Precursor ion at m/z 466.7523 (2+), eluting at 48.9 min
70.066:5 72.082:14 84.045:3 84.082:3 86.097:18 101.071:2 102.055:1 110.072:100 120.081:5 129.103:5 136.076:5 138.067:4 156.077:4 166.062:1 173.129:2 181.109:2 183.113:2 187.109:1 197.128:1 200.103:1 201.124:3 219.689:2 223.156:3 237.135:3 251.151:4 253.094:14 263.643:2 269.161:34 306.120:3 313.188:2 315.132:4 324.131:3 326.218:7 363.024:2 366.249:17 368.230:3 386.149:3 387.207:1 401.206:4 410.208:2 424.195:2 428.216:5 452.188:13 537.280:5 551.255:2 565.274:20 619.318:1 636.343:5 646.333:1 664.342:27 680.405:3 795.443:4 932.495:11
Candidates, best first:
- HDAQIVHI [0.99]
PTMs: none | Chemical formula: C41H65N13O12 | Monoisotopic mass: 931.4876 Da | Error: +2.7 ppm | Bond coverage: 7 of 7 | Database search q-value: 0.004 | Source protein: Roquin-2 (RC3H2, Q9HBD1) | Residues: 280-287 | Precursor neutral mass: 931.490 Da | Residues whose order the peaks leave open: none
Ions assigned:
- 72.08: imm. V
- 84.05: imm. Q-17
- 86.10: imm. L/I
- 101.07: imm. Q
- 110.07: imm. H
- 200.10: internal AQ
- 237.14: internal VH
- 251.15: y2-18
- 253.09: b2
- 269.16: y2
- 306.12: b3-18
- 313.19: internal AQI
- 315.13: internal DAQ
- 324.13: b3
- 368.23: y3
- 401.21: b7^2
- 424.20: a4
- 428.22: internal DAQI
- 452.19: b4
- 537.28: a5
- 565.27: b5
- 636.34: a6
- 646.33: b6-18
- 664.34: b6
- 680.41: y6
- 795.44: y7
- 932.50: prec

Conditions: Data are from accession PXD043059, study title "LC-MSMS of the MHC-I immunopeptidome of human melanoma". The sample is from Homo sapiens. Experimental condition: extract: MHC class I immunoprecipitated peptides. Undigested sample; no protease applied. The instrument was orbitrap.